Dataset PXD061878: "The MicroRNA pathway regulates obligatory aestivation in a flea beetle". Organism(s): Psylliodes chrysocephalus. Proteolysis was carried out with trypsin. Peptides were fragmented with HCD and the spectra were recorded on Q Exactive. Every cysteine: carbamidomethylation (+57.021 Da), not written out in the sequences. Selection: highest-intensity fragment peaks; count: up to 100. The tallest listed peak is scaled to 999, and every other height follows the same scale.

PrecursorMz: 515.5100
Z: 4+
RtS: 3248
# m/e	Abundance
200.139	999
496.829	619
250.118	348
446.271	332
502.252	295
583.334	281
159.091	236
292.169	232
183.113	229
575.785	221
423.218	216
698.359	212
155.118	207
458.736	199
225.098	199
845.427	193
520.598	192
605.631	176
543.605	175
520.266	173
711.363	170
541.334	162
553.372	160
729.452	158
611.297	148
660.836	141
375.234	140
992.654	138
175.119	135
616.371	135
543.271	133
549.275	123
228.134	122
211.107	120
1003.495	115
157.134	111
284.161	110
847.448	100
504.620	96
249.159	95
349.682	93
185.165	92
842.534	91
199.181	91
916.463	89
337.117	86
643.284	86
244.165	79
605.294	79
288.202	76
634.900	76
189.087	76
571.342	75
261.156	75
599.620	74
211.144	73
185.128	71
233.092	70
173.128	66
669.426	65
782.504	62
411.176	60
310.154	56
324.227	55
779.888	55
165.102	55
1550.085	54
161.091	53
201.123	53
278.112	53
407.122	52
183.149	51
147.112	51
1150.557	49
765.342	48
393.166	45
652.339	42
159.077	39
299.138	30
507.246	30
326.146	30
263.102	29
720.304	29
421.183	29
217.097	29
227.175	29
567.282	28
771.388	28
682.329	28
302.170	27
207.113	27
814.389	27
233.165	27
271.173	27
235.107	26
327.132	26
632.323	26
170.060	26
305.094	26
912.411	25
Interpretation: NIWSHTGLFSAFDHASIR
Conf.: confident
Other contenders: -
Monoisotopic mass: 2058.0072 Da; Share of listed intensity explained: 54%; Residues the ladder does not order: N1-I2
Fragment ions:
* 175.119 = y1
* 288.202 = y2
* 375.234 = y3
* 446.271 = y4
* 583.334 = y5
* 292.169 = y5++
* 698.359 = y6
* 349.682 = y6++
* 845.427 = y7
* 423.218 = y7++
* 916.463 = y8
* 458.736 = y8++
* 1003.495 = y9
* 502.252 = y9++
* 1150.557 = y10
* 575.785 = y10++
* 632.323 = y11++
* 660.836 = y12++
* 711.363 = y13++
* 779.888 = y14++
* 520.266 = y14+++
* 549.275 = y15+++
* 611.297 = y16+++
* 228.134 = b2
* 271.173 = y2-NH3
* 211.107 = b2-NH3
* 200.139 = a2
* 159.077 = internal TG
* 173.128 = internal SI-CO
* 183.113 = internal SI-H2O
* 201.123 = internal SI
* 207.113 = internal FS-CO
* 217.097 = internal FS-H2O
* 225.098 = internal SH
* 235.107 = internal FS
* 263.102 = internal FD
* 326.146 = internal SHT
* 393.166 = internal WSH-H2O
* 411.176 = internal WSH
* 159.091 = imm W
* 520.598 = y14+++ M+1